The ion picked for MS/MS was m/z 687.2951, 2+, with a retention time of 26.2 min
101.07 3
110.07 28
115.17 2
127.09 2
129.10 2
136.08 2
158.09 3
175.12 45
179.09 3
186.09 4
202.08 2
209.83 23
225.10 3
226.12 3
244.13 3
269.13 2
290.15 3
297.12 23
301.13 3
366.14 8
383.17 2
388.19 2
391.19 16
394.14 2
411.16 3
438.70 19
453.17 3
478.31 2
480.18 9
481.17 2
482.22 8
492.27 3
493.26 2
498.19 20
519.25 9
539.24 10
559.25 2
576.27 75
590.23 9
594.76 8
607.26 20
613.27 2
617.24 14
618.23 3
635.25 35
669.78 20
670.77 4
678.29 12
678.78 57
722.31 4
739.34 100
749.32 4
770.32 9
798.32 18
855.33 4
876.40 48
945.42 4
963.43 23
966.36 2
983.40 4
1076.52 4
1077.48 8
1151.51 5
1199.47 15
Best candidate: [-17.0265]-QGQNSHYGQTDR (confident, 99%)
Mods: cyclisation to pyroglutamate on the N-terminus
Error: +0.0 ppm
Explained intensity: 86%
Backbone bonds with an ion: 9 of 11
Protein: Repetin (RPTN, Q6XPR3)
Residues: 445-456
Organism: Homo sapiens
Assignments: 101.07 -> immonium Q, 110.07 -> immonium H, 136.08 -> immonium Y, 158.09 -> y1-NH3, 175.12 -> y1, 186.09 -> internal GQ, 202.08 -> internal NS, 225.10 -> internal SH, 269.13 -> a3, 290.15 -> y2, 297.12 -> b3, 301.13 -> internal HY, 383.17 -> a4, 391.19 -> y3, 394.14 -> b4-NH3, 411.16 -> b4, 438.70 -> y7^2+, 480.18 -> b5-H2O, 481.17 -> b5-NH3, 482.22 -> y8^2+, 498.19 -> b5, 519.25 -> y4, 539.24 -> y9^2+, 559.25 -> y5-NH3, 576.27 -> y5, 594.76 -> y10-NH3^2+, 607.26 -> a6, 617.24 -> b6-H2O, 618.23 -> b6-NH3, 635.25 -> b6, 678.29 -> precursor-H2O^2+, 678.78 -> precursor-NH3^2+, 722.31 -> y6-NH3, 739.34 -> y6, 770.32 -> a7, 798.32 -> b7, 855.33 -> b8, 876.40 -> y7, 945.42 -> y8-H2O, 963.43 -> y8, 966.36 -> b9-NH3, 983.40 -> b9, 1077.48 -> y9, 1199.47 -> b11

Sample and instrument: organism=Homo sapiens. Conditions of this sample: material: stimulated saliva; extract: LysC and trypsin digest; method: nano-LC C18 reversed phase, Q Exactive HF, top12 DDA HCD. Peptides were generated by digestion with trypsin. The peptide ions were fragmented by HCD.